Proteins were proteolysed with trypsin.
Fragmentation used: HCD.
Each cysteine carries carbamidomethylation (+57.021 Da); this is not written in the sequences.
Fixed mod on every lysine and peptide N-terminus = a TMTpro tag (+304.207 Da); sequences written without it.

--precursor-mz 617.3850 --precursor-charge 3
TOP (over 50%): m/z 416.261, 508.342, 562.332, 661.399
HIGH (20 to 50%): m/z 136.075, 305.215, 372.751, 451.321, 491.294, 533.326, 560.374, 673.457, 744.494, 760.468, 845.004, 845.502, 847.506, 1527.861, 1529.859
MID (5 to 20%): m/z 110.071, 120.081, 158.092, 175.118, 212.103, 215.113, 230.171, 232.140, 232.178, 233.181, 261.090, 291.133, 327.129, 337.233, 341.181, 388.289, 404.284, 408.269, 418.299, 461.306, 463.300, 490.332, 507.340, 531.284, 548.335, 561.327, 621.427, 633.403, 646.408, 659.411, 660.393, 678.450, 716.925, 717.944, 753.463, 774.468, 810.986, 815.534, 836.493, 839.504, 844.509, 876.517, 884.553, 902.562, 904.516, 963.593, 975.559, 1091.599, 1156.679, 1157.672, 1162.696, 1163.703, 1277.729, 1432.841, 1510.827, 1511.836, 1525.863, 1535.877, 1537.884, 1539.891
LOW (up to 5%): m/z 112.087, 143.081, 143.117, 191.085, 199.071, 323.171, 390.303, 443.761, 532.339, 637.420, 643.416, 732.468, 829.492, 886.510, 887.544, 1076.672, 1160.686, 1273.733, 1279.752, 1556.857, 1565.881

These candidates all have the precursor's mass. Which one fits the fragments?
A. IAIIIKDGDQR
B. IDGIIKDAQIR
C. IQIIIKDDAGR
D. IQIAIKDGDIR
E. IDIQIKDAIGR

E, namely IDIQIKDAIGR.

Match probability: 0.99
What each peak is: 112.087 [imm R-NH3], 158.092 [y1-NH3], 175.118 [y1], 215.113 [y2-NH3], 232.140 [y2], 305.215 [intact tag], 390.303 [a1], 416.261 [y4], 418.299 [b1], 531.284 [y5], 533.326 [b2], 646.408 [b3], 659.411 [y9^2], 716.925 [y10^2], 717.944 [b7^2], 753.463 [b8^2], 774.468 [b4], 887.544 [b5], 963.593 [y6], 1076.672 [y7], 1432.841 [y10]